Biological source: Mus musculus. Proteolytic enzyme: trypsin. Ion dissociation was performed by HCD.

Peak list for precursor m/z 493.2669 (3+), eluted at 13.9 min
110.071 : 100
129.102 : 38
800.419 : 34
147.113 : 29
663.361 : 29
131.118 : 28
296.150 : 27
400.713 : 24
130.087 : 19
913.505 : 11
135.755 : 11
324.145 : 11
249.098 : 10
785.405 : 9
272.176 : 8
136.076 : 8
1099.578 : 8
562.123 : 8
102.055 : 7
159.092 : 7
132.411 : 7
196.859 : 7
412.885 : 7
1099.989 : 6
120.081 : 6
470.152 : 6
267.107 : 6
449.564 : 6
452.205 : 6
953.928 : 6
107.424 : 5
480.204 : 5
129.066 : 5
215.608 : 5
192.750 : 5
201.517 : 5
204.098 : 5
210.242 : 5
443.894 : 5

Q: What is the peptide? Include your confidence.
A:
1. LQHWIHSC[Carbamidomethyl]LRK [high]

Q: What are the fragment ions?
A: {"110.071": "imm(H)", "129.102": "y1-H2O", "130.087": "y1-NH3", "147.113": "y1", "159.092": "imm(W)", "296.150": "internal HW-CO", "324.145": "internal HW", "400.713": "y6 2+", "412.885": "y9 3+", "452.205": "internal QHW", "663.361": "y5", "800.419": "y6", "913.505": "y7", "1099.578": "y8"}